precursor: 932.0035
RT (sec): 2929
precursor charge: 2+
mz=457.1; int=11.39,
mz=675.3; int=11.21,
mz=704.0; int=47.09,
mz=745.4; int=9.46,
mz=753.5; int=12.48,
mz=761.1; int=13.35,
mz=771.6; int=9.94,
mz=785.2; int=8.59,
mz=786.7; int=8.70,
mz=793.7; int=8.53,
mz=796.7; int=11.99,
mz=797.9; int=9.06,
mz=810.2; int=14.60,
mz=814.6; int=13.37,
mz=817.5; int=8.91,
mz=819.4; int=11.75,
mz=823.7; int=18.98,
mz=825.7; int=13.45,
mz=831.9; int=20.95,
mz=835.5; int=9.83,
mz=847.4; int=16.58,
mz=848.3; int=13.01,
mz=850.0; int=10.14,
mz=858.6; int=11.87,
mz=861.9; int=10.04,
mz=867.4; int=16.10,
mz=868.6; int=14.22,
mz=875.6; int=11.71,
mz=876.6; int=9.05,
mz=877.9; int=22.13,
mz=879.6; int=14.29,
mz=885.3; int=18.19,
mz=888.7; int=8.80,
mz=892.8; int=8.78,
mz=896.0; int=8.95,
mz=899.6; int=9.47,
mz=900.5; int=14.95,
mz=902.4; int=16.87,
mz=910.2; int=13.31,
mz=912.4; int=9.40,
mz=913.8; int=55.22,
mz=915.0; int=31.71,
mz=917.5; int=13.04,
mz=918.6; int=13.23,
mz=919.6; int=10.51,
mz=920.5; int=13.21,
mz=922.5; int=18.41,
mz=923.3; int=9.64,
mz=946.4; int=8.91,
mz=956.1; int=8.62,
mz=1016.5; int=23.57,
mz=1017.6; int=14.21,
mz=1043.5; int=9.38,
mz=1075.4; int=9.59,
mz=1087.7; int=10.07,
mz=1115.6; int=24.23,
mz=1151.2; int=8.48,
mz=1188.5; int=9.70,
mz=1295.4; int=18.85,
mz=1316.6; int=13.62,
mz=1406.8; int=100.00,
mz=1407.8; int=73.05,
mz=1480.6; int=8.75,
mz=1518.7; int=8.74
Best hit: AEAGQPGHVVELQLSLSK [very high]
Theoretical neutral mass: 1861.9898 Da
Share of listed intensity explained: 41%
Bonds covered: 8 of 17
From protein: Synaptopodin-2 (Synpo2, Q91YE8)
Position in protein: 182-199
Protein's organism: Mus musculus
Measured neutral mass: 1861.992 Da
Residues whose order the peaks leave open: A1-E2, A3-Q5, P6-H8, L14-K18
Matched peaks:
m/z 1406.8: y13
m/z 1407.8: y13 13C
m/z 704.0: y13(2+)
m/z 1115.6: y10
m/z 1016.5: y9
m/z 831.9: y16(2+)
m/z 847.4: b9
m/z 900.5: y8-17
m/z 1017.6: y9 13C
m/z 1316.6: b13
m/z 917.5: y8
m/z 819.4: a9
m/z 457.1: b5
m/z 675.3: y6
m/z 1188.5: b12
m/z 1075.4: b11
m/z 946.4: b10

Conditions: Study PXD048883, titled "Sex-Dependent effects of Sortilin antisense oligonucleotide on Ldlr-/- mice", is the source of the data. Species: Mus musculus. The sample: material: aortic arch; genotype: Ldlr knockout; medium: high-fat diet; time: 15 weeks of treatment; treatment: control antisense oligonucleotide (ASO-CT). Protein digestion was performed with trypsin. Peptides were fragmented with CID and the spectra were recorded on Orbitrap Fusion Lumos. Fragment masses are of low resolution, good to about 0.5 m/z.